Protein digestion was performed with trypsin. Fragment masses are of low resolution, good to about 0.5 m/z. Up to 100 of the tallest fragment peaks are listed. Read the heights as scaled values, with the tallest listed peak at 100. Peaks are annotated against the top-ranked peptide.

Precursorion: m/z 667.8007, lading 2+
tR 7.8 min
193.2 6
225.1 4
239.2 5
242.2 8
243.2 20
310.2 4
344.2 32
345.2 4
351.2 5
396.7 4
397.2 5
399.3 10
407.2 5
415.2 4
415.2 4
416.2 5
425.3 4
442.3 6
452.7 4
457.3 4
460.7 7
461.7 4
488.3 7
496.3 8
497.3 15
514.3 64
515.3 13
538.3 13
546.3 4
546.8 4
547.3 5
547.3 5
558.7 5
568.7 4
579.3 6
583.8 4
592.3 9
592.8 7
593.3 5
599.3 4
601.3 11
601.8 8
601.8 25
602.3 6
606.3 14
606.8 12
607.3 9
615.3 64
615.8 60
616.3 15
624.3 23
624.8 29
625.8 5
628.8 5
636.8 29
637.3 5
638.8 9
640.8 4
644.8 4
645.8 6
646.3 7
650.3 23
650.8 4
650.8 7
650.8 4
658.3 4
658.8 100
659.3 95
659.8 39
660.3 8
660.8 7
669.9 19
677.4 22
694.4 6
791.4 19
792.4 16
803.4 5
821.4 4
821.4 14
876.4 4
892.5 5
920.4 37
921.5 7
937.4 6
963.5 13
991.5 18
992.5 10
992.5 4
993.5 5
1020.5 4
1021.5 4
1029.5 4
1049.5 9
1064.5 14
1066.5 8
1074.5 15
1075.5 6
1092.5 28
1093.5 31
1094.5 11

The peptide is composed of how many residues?
Residue count: 11.

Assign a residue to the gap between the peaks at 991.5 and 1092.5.
Observed 101.0, residue mass 101.0, matched to threonine (T).

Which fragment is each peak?
243.2: y2+ +HS
344.2: y3+ +T
415.2: y4+ +A
658.3: y6+ +NE
821.4: y7+ +Y
399.3: b3+ +RLE
514.3: b4+ +D
677.4: b5+ +Y
791.4: b6+ +N
920.4: b7+ +E
991.5: b8+ +A
1092.5: b9+ +T
615.3: b10++ +H
225.1: y2-H2O+
397.2: y4-H2O+
803.4: y7-H2O+
496.3: b4-H2O+
497.3: b4-NH3+
1074.5: b9-H2O+
242.2: a2+
892.5: a7+
963.5: a8+
1064.5: a9+
658.8: p-H2O++
515.3: b4+ isotope
921.5: b7+ isotope
992.5: b8+ isotope

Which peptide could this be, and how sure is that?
{"RLEDYNEATHS": "secure, 99%"}

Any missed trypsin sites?
1 missed, following R1.

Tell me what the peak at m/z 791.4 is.
The signal at m/z 791.4 corresponds to b6+, namely the first 6 residues (RLEDYN), charge 1+.

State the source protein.
Sterol 24-C-methyltransferase ERG6 (ERG6, P25087), residues 62 to 72.